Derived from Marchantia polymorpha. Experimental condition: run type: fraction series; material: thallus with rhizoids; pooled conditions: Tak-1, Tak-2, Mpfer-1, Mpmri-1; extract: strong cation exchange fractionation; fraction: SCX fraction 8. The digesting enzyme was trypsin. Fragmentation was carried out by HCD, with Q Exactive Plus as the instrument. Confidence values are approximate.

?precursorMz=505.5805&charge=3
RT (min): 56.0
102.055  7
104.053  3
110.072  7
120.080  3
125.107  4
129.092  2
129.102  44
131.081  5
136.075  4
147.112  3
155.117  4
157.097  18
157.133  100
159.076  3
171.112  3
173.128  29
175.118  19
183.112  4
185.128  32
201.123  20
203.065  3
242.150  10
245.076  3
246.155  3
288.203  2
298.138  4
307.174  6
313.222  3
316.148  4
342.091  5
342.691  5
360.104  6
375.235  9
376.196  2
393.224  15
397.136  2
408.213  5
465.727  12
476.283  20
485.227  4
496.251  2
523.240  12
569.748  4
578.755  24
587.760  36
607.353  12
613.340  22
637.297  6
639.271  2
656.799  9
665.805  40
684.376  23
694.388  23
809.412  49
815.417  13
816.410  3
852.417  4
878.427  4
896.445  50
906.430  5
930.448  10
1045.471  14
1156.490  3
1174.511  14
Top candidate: ALGVEDDMAHTSIR
Certainty: 99%
Modified residues: none
Formula: C62H103N19O23S
Calculated monoisotopic mass: 1513.7195 Da
Bonds covered: 12 of 13
Neutral mass: 1513.720 Da
Order not shown by the fragments: A1-L2
Fragment annotation: 175.118 -> y1 | 288.203 -> y2 | 375.235 -> y3 | 476.283 -> y4 | 613.340 -> y5 | 307.174 -> y5²⁺ | 684.376 -> y6 | 342.691 -> y6²⁺ | 815.417 -> y7 | 408.213 -> y7²⁺ | 930.448 -> y8 | 465.727 -> y8²⁺ | 1045.471 -> y9 | 523.240 -> y9²⁺ | 1174.511 -> y10 | 587.760 -> y10²⁺ | 637.297 -> y11²⁺ | 665.805 -> y12²⁺ | 185.128 -> b2 | 242.150 -> b3 | 578.755 -> y10-H2O²⁺ | 656.799 -> y12-H2O²⁺ | 157.133 -> a2 | 129.102 -> int GV-CO | 157.097 -> int GV | 171.112 -> int LG | 245.076 -> int ED | 342.091 -> int EDD-H2O | 360.104 -> int EDD | 102.055 -> immonium E | 104.053 -> immonium M | 110.072 -> immonium H
Apparently also in the isolation window: LSDSTIFAR (2+), giving 201.123 -> b2 | 246.155 -> y2 | 316.148 -> b3 | 393.224 -> y3 | 607.353 -> y5 | 694.388 -> y6 | 809.412 -> y7 | 896.445 -> y8